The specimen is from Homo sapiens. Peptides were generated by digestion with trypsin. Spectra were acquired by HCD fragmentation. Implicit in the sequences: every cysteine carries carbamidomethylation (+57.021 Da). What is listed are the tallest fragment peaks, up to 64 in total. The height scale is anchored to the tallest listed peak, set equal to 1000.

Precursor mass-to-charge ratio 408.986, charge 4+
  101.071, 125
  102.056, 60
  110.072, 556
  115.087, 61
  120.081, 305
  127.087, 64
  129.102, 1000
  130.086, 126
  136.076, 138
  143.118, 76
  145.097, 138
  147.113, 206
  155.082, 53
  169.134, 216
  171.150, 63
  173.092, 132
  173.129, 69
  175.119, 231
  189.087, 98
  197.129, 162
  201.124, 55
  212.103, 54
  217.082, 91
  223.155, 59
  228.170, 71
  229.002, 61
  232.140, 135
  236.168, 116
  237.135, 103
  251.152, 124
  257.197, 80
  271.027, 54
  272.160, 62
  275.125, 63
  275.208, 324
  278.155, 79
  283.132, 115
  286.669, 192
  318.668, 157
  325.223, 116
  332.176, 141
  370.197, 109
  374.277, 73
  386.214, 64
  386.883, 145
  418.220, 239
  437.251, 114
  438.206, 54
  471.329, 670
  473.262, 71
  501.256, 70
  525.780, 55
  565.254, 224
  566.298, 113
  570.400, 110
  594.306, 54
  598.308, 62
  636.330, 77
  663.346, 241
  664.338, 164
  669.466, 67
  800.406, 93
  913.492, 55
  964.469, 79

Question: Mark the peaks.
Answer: 147.113: y1 | 275.208: y2 | 374.277: y3 | 471.329: y4 | 236.168: y4++ | 570.400: y5 | 669.466: y6 | 418.220: b3 | 565.254: b4 | 283.132: b4++ | 964.469: b8 | 129.102: y1-H2O | 130.086: y1-NH3 | 257.197: y2-H2O | 501.256: b4-CH4SO | 272.160: int. TAV | 325.223: int. PVK | 101.071: immonium Q | 120.081: immonium F

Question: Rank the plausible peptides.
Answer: FRNM[Oxidation]VQTAVVPVKK (confidence 0.99)

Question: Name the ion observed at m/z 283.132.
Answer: The ion b4++ gives the peak at m/z 283.132; it corresponds to the first 4 residues (FRNM), charge 2+.

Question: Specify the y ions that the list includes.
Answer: y1, y2, y3, y4, y5 and y6.

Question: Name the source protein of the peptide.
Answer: Nuclear inhibitor of protein phosphatase 1 (PPP1R8, Q12972), residues 222 to 235.

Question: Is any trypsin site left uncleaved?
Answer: The chain stayed uncut after R2 and K13, which makes 2.